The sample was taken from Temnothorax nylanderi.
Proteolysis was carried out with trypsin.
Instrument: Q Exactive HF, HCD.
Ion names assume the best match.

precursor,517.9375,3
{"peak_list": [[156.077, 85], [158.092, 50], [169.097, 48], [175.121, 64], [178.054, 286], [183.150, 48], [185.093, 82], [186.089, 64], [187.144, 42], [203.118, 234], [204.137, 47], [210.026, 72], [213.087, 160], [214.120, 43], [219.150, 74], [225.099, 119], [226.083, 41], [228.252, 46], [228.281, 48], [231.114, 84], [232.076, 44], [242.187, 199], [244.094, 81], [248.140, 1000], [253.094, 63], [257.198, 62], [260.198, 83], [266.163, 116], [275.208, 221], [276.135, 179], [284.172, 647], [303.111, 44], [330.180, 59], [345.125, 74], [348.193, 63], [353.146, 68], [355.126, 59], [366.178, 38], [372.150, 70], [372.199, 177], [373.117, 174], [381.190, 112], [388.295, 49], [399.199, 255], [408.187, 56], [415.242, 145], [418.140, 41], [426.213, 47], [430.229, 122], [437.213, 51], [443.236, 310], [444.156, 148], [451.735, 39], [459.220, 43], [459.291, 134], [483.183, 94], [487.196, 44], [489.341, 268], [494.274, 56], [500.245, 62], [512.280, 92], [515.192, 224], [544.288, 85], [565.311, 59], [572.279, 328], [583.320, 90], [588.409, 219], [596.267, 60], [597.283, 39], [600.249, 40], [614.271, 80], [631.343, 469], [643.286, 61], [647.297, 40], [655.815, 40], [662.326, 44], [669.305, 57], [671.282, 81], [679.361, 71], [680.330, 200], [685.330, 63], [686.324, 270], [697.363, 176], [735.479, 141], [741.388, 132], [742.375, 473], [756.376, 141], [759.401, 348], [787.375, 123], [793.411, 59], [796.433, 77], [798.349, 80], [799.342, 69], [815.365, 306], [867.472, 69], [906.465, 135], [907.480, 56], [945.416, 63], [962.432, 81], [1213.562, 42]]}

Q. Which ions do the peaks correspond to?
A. 242.187 is b2; 266.163 is y2-H2O; 284.172 is y2; 381.190 is y3-H2O; 399.199 is y3; 494.274 is y4-H2O; 512.280 is y4; 565.311 is y5-H2O; 583.320 is y5; 647.297 is y12-NH3++; 655.815 is y12++; 679.361 is y6-H2O; 680.330 is y6-NH3; 685.330 is b6; 697.363 is y6; 756.376 is b7; 796.433 is y7; 867.472 is y8; 1213.562 is y11

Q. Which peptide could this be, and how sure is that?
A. LKPDC(cam)AAVNAIDHK [99%]
Likely also present: RTNAENEFVTIKK, charge 3, m/z 517.29; its peaks: 275.208 is y2; 372.199 is b3; 388.295 is y3; 443.236 is b4; 489.341 is y4; 572.279 is b5; 588.409 is y5; 686.324 is b6; 735.479 is y6; 815.365 is b7; 962.432 is b8